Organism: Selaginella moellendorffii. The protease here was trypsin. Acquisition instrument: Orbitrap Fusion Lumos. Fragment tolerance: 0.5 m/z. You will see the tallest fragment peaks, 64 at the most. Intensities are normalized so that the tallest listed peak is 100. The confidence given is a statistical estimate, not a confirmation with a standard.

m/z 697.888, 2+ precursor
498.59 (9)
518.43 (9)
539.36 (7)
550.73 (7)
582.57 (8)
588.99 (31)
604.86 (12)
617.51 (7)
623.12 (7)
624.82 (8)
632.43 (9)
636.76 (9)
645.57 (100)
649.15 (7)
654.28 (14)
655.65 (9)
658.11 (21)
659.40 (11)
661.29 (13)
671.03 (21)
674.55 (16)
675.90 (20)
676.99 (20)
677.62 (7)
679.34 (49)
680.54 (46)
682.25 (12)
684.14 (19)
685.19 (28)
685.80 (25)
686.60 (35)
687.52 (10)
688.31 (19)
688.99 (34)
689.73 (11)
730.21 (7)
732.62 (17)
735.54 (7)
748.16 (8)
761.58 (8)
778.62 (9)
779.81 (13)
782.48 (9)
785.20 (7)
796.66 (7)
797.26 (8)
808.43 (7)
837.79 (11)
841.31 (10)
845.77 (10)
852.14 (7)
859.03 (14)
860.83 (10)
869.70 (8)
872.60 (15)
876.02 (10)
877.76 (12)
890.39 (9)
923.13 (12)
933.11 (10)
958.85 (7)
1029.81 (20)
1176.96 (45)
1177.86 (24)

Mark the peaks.
y5 at 550.73, y8 +GGN at 778.62, y9 +V at 877.76, b5 at 518.43, b6 +V at 617.51, b7 +G at 674.55, b9 +GN at 845.77, b10 +I at 958.85, b11 +A at 1029.81, b12 +F at 1176.96, y8-17 at 761.58, precursor-18(2+) at 688.99, b12 isotope at 1177.86

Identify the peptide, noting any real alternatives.
* VVATFVGGNIAFLS | 0.99